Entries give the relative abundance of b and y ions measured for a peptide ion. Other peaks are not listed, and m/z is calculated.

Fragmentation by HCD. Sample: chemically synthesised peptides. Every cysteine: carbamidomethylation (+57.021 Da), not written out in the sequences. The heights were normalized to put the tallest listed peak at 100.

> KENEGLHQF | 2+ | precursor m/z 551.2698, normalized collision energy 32
166.086 : 16 "y1+"
258.145 : 10 "b2+"
294.145 : 26 "y2+"
404.701 : 45 "b7++"
431.204 : 38 "y3+"
468.730 : 69 "b8++"
501.230 : 5 "b4+"
558.252 : 5 "b5+"
601.309 : 12 "y5+"
671.336 : 40 "b6+"
730.352 : 5 "y6+"
808.395 : 100 "b7+"
844.395 : 35 "y7+"
973.437 : 30 "y8+"

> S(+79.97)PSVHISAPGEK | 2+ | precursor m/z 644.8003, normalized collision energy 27
147.113 : 13 "y1+"
265.058 : 7 "b2+"
419.725 : 24 "y8++"
430.230 : 34 "y4+"
469.259 : 16 "y9++"
501.267 : 9 "y5+"
512.775 : 44 "y10++"
561.301 : 100 "y11++"
588.218 : 5 "b5+"
588.299 : 41 "y6+"
701.383 : 29 "y7+"
838.442 : 61 "y8+"
859.371 : 8 "b8+"
937.510 : 18 "y9+"
1024.542 : 4 "y10+"

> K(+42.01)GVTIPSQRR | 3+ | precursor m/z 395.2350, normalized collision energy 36
175.119 : 65 "y1+"
228.134 : 30 "b2+"
273.659 : 2 "y4++"
322.185 : 90 "y5++"
327.203 : 15 "b3+"
331.220 : 3 "y2+"
378.727 : 17 "y6++"
428.250 : 1 "b4+"
429.251 : 33 "y7++"
459.279 : 2 "y3+"
478.785 : 24 "y8++"
507.296 : 100 "y9++"
546.311 : 8 "y4+"
643.363 : 78 "y5+"
756.448 : 6 "y6+"
857.495 : 17 "y7+"

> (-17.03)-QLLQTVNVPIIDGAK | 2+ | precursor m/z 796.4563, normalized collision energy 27
147.113 : 4 "y1+"
225.123 : 2 "b2+"
275.171 : 10 "y3+"
338.207 : 17 "b3+"
390.198 : 11 "y4+"
466.266 : 16 "b4+"
503.282 : 9 "y5+"
567.314 : 26 "b5+"
616.366 : 3 "y6+"
627.856 : 6 "y12++"
666.382 : 5 "b6+"
684.398 : 2 "y13++"
713.419 : 83 "y7+"
780.425 : 5 "b7+"
812.488 : 21 "y8+"
879.493 : 28 "b8+"
926.531 : 100 "y9+"
1025.599 : 33 "y10+"
1126.647 : 41 "y11+"
1254.705 : 3 "y12+"

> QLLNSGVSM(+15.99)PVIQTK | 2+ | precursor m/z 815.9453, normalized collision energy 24
147.113 : 7 "y1+"
242.150 : 55 "b2+"
248.160 : 32 "y2+"
355.234 : 47 "b3+"
376.219 : 60 "y3+"
469.277 : 16 "b4+"
489.303 : 37 "y4+"
538.294 : 7 "y10++"
556.309 : 12 "b5+"
581.810 : 5 "y11++"
588.372 : 2 "y5+"
613.330 : 5 "b6+"
638.832 : 10 "y12++"
685.424 : 100 "y6+"
695.374 : 59 "y13++"
712.399 : 15 "b7+"
751.916 : 4 "y14++"
799.431 : 9 "b8+"
832.460 : 21 "y7+"
919.492 : 91 "y8+"
946.466 : 10 "b9+"
1018.560 : 16 "y9+"
1075.582 : 48 "y10+"
1142.587 : 6 "b11+"
1162.614 : 40 "y11+"
1255.672 : 9 "b12+"
1276.657 : 50 "y12+"
1383.730 : 4 "b13+"
1389.741 : 30 "y13+"
1484.778 : 1 "b14+"

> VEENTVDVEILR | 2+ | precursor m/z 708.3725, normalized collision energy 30
175.119 : 13 "y1+"
229.118 : 75 "b2+"
288.203 : 13 "y2+"
358.161 : 15 "b3+"
401.287 : 13 "y3+"
472.204 : 5 "b4+"
530.330 : 26 "y4+"
573.251 : 8 "b5+"
629.398 : 34 "y5+"
672.320 : 2 "b6+"
744.425 : 100 "y6+"
787.347 : 2 "b7+"
843.493 : 58 "y7+"
944.541 : 32 "y8+"
1058.584 : 37 "y9+"
1187.627 : 43 "y10+"
1316.669 : 6 "y11+"

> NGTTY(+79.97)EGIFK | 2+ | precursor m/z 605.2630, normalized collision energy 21
147.113 : 13 "y1+"
172.072 : 25 "b2+"
273.119 : 30 "b3+"
294.181 : 27 "y2+"
374.167 : 2 "b4+"
407.265 : 2 "y3+"
464.287 : 11 "y4+"
469.207 : 16 "y7++"
519.731 : 39 "y8++"
548.242 : 26 "y9++"
593.329 : 22 "y5+"
836.359 : 43 "y6+"
916.345 : 7 "b8+"
937.407 : 100 "y7+"
1038.454 : 25 "y8+"
1063.413 : 2 "b9+"
1095.476 : 6 "y9+"

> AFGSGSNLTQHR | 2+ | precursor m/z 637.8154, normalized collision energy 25
175.119 : 14 "y1+"
219.113 : 19 "b2+"
276.134 : 8 "b3+"
312.178 : 17 "y2+"
363.166 : 4 "b4+"
420.188 : 2 "b5+"
428.225 : 4 "y7++"
456.736 : 10 "y8++"
500.252 : 21 "y9++"
528.763 : 100 "y10++"
541.284 : 30 "y4+"
602.297 : 35 "y11++"
654.368 : 14 "y5+"
734.347 : 6 "b8+"
768.411 : 15 "y6+"
855.443 : 14 "y7+"
912.465 : 29 "y8+"
963.453 : 4 "b10+"
999.497 : 13 "y9+"
1056.518 : 55 "y10+"
1100.512 : 8 "b11+"